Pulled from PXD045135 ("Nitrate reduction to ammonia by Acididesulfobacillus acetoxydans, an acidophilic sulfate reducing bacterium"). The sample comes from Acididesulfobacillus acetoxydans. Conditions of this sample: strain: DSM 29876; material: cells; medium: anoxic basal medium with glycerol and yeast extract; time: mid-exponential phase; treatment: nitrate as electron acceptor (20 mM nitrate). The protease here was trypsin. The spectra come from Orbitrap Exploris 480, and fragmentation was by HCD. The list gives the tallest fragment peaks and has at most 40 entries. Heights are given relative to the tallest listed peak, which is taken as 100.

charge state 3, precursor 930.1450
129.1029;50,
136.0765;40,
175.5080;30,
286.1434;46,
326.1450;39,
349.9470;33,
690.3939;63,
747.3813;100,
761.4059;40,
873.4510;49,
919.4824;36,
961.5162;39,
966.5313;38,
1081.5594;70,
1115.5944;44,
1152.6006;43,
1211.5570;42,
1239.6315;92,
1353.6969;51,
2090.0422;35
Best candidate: VDALTITDNPGGNPAISADYLGMEILK (60%)
Neutral mass: 2787.413 Da
What each peak is:
129.1029;50 = y1-H2O,
136.0765;40 = imm Y,
175.5080;30 = n/a,
286.1434;46 = b3,
326.1450;39 = internal NPGG,
349.9470;33 = n/a,
690.3939;63 = y6,
747.3813;100 = n/a,
761.4059;40 = n/a,
873.4510;49 = n/a,
919.4824;36 = n/a,
961.5162;39 = n/a,
966.5313;38 = y8,
1081.5594;70 = y9,
1115.5944;44 = n/a,
1152.6006;43 = y10,
1211.5570;42 = n/a,
1239.6315;92 = y11,
1353.6969;51 = n/a,
2090.0422;35 = n/a